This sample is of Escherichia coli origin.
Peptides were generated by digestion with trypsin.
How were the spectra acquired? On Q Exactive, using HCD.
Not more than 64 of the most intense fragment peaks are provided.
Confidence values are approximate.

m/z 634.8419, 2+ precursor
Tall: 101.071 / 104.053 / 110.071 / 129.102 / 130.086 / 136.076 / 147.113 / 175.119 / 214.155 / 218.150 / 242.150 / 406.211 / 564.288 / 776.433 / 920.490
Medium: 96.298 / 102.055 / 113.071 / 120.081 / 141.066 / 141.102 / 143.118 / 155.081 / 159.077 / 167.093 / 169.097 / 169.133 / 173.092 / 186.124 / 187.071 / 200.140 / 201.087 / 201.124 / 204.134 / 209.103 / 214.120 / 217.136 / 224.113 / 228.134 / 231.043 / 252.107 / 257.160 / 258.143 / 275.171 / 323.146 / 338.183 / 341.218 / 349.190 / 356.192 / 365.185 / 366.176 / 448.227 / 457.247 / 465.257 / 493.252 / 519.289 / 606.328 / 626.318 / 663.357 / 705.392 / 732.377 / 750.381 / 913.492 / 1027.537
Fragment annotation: y1 +K (147.113) | y2 +A (218.150) | y3 +M (349.190) | y4 +G (406.211) | y6 +SL (606.328) | y7 +V (705.392) | y8 +A (776.433) | y9 +H (913.492) | y9(2+) (457.247) | y10 +N (1027.537) | b2 +[+57.0215]-AL (242.150) | b3 +N (356.192) | b4 +H (493.252) | b5 +A (564.288) | b6 +V (663.357) | b7 +S (750.381) | b9 +LG (920.490) | y1-18 (129.102) | y1-17 (130.086) | y2-18 (200.140) | y2-17 (201.124) | b3-18 (338.183) | b7-18 (732.377) | a1 (101.071) | a2 (214.155) | a4 (465.257) | HA internal (209.103) | NH-28 internal (224.113) | LN internal (228.134) | NH internal (252.107) | AVS internal (258.143) | NHA internal (323.146) | immonium M (104.053) | immonium H (110.071)
Possible peptides:
#1 [+57.0215]-ALNHAVSLGMAK: more likely than not, 75%
#2 something unlisted: less likely, 25%
Observed mass: 1267.669 Da